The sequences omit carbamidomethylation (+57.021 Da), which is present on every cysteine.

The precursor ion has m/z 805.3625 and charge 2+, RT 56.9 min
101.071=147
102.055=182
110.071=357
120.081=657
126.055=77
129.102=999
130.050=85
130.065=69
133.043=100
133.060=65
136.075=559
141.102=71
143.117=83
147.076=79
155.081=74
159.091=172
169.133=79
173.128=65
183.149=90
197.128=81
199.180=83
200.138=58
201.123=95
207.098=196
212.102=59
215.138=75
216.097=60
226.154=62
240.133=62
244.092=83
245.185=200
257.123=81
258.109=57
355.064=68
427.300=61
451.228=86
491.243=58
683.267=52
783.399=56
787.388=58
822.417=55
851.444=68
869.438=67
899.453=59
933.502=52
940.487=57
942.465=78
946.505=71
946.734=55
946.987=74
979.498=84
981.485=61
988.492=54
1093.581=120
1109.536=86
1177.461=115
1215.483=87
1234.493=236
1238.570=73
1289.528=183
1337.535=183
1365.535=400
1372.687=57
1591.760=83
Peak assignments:
| m/z | ion |
|---|---|
| 245.185 | y2 |
| 851.444 | y7 |
| 1109.536 | y9 |
| 1238.570 | y10 |
| 244.092 | b3 |
| 1177.461 | b10 |
| 1234.493 | b11 |
| 1365.535 | b12 |
| 683.267 | b12²⁺ |
| 216.097 | a3 |
| 1337.535 | a12 |
| 101.071 | immonium Q |
| 102.055 | immonium E |
| 120.081 | immonium F |
Rank 1: GGEQEEERFDGMLL (0.99)
Modified residues: none
Explained intensity: 31%
Bond coverage: 7 of 13
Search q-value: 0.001
Species: Mus musculus
Measured neutral mass: 1608.710 Da

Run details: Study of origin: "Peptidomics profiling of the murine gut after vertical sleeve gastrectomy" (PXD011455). The sample comes from Mus musculus. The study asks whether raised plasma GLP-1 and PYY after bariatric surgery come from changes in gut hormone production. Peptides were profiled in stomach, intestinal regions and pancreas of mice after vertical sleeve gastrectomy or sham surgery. Conditions of this sample: extract: 80% acetonitrile supernatant, HLB solid phase extraction, reduced and alkylated peptides. Was there a digestion step? No, the peptides were measured without protease treatment. Analysis was carried out on Q Exactive.